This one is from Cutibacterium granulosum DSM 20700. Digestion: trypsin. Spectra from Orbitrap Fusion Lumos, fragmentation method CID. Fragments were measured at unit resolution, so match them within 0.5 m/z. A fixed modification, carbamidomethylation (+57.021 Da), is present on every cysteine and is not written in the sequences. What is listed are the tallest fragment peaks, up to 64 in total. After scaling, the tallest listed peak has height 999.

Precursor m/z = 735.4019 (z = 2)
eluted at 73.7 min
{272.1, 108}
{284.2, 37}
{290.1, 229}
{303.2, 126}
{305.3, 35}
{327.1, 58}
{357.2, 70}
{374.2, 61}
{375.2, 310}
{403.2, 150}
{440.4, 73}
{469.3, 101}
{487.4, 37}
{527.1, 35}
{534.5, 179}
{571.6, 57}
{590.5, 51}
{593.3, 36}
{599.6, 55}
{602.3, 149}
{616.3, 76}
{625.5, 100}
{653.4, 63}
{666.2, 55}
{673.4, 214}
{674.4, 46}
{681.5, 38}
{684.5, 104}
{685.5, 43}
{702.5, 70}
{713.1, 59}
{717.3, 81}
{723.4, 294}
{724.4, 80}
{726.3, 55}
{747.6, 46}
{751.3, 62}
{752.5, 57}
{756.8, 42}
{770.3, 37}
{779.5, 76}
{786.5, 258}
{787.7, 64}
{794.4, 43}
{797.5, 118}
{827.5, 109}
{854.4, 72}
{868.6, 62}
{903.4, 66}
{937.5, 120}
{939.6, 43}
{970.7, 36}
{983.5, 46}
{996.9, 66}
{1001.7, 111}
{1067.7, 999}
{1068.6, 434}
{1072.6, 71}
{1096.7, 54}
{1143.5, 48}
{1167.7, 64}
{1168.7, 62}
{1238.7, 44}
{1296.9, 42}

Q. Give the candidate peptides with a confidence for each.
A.
#1 SSDIPAILADLAAGR, 0.99

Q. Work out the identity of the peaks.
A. 272.1 = b3-H2O+, 290.1 = b3+, 303.2 = y3+, 357.2 = y4-NH3+, 374.2 = y4+, 375.2 = a4+, 403.2 = b4+, 469.3 = y5-H2O+, 487.4 = y5+, 534.5 = y11++, 602.3 = y6+, 673.4 = y7+, 674.4 = y7+ 13C, 684.5 = b7+, 685.5 = b7+ 13C, 779.5 = b8-H2O+, 786.5 = y8+, 787.7 = y8+ 13C, 797.5 = b8+, 868.6 = b9+, 970.7 = y10+, 983.5 = b10+, 1067.7 = y11+, 1068.6 = y11+ 13C, 1096.7 = b11+, 1167.7 = b12+, 1238.7 = b13+

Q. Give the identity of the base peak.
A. At m/z 1067.7: y11+, corresponding to the last 11 residues (PAILADLAAGR), charge 1+.

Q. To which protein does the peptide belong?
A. Adhesin domain-containing protein (H641_07917, U1EVD7), residues 2 to 16.

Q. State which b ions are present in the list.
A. b3, b4, b7, b8, b9, b10, b11, b12 and b13.

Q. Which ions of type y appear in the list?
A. y3, y4, y5, y6, y7, y8, y10 and y11.